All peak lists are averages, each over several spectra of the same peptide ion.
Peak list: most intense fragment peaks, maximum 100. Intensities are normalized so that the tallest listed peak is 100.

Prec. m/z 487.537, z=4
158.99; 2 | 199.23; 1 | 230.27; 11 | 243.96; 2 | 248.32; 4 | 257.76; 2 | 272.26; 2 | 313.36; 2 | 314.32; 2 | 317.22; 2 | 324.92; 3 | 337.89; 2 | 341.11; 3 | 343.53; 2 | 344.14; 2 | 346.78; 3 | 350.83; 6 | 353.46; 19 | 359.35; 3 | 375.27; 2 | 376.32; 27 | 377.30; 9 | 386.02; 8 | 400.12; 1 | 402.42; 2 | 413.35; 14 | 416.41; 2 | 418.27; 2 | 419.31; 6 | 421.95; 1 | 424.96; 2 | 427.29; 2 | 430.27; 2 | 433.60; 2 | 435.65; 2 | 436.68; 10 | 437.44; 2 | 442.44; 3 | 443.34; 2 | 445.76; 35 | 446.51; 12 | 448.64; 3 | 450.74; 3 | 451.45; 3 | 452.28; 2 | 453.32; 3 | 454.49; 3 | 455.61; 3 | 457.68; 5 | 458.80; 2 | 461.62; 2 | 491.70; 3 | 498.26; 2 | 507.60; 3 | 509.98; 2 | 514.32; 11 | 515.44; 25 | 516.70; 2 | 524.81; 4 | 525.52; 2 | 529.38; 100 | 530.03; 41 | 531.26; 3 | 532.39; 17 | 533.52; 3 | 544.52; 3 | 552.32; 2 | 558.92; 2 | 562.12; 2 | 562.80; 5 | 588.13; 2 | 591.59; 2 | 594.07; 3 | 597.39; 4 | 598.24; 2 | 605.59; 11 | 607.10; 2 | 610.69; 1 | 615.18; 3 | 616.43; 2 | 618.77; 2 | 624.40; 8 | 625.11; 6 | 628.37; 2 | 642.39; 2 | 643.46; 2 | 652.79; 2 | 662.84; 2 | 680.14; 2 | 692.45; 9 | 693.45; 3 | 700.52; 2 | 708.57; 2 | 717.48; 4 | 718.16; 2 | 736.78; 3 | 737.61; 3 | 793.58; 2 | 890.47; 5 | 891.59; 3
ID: (tmt)-FHWK(tmt)PTC(cam)GVK(tmt)
Match probability: 99%
Could also be: none in contention
Chemical formula: C83[13C]12H146N19[15N]3O19S
Share of listed intensity explained: 44%
Protein match: Catalase isozyme 1 (CAT1, P18122)
Position in protein: 224-233
Order taken from the database: F1-H2, P5-T6, G8-V9
Interpreted peaks:
376.32 → y(1)
445.76 → y(6)²⁺
514.32 → b(2)
515.44 → y(3)-NH3
529.38 → b(4)²⁺
532.39 → y(3)
533.52 → y(3) M+1
624.40 → y(7)²⁺
692.45 → y(4)
693.45 → y(4) M+1
717.48 → y(8)²⁺
890.47 → y(6)
891.59 → y(6) M+1

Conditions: Species: Zea mays. Peptide fragmentation: CID. Fragment masses are of low resolution, good to about 0.5 m/z.